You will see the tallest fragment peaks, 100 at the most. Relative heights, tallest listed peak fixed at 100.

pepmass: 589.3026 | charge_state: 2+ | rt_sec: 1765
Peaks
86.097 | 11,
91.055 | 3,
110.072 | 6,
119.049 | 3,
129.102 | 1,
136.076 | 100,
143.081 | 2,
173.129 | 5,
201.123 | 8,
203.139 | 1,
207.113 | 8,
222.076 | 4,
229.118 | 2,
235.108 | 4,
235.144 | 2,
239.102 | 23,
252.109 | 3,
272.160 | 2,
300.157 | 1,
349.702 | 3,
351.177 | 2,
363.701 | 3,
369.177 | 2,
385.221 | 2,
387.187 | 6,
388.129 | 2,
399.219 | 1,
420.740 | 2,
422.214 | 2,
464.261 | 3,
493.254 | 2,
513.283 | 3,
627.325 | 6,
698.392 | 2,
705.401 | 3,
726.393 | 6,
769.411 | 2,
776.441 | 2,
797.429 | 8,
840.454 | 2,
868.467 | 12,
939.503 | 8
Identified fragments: 239.102 y2, 513.283 b4, 627.325 b5, 726.393 b6, 363.701 b6 2+, 797.429 b7, 399.219 b7 2+, 868.467 b8, 939.503 b9, 235.144 a2, 143.081 int(AA), 207.113 int(AY-CO), 235.108 int(AY), 252.109 int(HN), 351.177 int(HNV), 422.214 int(HNVA), 464.261 int(VIHN), 86.097 imm L/I, 110.072 imm H, 136.076 imm Y
Proposed peptide: YVIHNVAAAYG (confidence 99%)
PTMs: none
Elemental formula: C55H80N14O15
Calculated monoisotopic mass: 1176.5928 Da
Intensity explained: 78%
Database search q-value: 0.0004
Neutral mass: 1176.591 Da
Stretches of unproven order: Y1-H4, Y10-G11

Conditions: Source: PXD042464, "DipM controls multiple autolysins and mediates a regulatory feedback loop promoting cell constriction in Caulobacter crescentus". Material from Caulobacter vibrioides was analysed. Sample conditions: strain: NA1000 derivative; material: cells; extract: anti-FLAG co-immunoprecipitation after formaldehyde crosslinking. The protease used was trypsin. Instrument: Q Exactive Plus; fragmentation: HCD.